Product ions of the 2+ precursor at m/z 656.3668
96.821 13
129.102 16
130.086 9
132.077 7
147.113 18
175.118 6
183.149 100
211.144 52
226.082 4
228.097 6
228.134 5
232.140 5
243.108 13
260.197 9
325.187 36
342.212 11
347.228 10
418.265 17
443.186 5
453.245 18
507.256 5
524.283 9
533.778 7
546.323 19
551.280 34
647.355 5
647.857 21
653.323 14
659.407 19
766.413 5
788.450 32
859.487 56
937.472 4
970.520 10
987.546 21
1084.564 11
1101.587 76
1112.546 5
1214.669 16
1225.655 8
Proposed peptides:
* PLNQAEIQASIK (0.99)
PTMs: none | Chemical formula: C57H98N16O19 | Error: -0.3 ppm | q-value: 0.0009 | Order not shown by the fragments: none
Fragment annotation:
ion	m/z
y1	147.11
y2	260.20
y3	347.23
y4	418.27
y5	546.32
y6	659.41
y7	788.45
y8	859.49
y9	987.55
y10	1101.59
y11	1214.67
b2	211.14
b3	325.19
b4	453.25
b5	524.28
b6	653.32
b7	766.41
y1-H2O	129.10
y1-NH3	130.09
y9-NH3	970.52
y10-NH3	1084.56
b5-NH3	507.26
a2	183.15
precursor-H2O++	647.36
precursor-NH3++	647.86
int. LN	228.13
int. NQ	243.11
int. NQAE	443.19

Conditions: Experimental condition: organism: Synechococcus; treatment: cyanophage infection. The digest was prepared with trypsin. MS/MS on Q Exactive, fragmentation by HCD.